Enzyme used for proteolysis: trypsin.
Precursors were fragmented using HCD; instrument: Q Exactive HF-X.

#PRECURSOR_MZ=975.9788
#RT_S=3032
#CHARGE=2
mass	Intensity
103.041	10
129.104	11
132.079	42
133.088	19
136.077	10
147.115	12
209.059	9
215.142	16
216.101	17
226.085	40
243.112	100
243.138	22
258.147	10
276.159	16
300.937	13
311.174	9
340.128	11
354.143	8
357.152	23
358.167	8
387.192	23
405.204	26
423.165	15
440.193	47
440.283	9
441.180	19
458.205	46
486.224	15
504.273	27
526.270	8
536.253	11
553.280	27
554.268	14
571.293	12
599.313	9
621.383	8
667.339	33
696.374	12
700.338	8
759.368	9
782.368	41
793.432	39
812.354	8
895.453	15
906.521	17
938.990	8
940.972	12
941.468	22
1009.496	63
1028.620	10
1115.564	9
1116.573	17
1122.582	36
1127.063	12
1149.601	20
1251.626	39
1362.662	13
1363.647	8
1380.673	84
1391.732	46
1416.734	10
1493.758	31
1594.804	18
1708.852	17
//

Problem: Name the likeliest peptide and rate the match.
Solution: NQNTIEEINIDYVEEK
Conf.: 99%
Alternative assignments: none

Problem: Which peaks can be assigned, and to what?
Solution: y1-H2O = 129.104 | Imm-Y = 136.077 | y1 = 147.115 | int TI = 215.142 | int NT = 216.101 | b2-NH3 = 226.085 | b2 = 243.112 | int IE = 243.138 | y2-H2O = 258.147 | y2 = 276.159 | b3-NH3 = 340.128 | int VEE = 358.167 | y3-H2O = 387.192 | y3 = 405.204 | b4-H2O = 440.193 | b4-NH3 = 441.180 | b4 = 458.205 | int EEIN = 486.224 | y4 = 504.273 | b5-H2O = 553.280 | b5-NH3 = 554.268 | b5 = 571.293 | y5 = 667.339 | b6 = 700.338 | y6 = 782.368 | b7-NH3 = 812.354 | y7 = 895.453 | y8 = 1009.496 | y9 = 1122.582 | y10 = 1251.626 | y11-H2O = 1362.662 | y11-NH3 = 1363.647 | y11 = 1380.673 | y12 = 1493.758 | y13 = 1594.804 | y14 = 1708.852

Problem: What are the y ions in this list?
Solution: y1, y2, y3, y4, y5, y6, y7, y8, y9, y10, y11, y12, y13 and y14.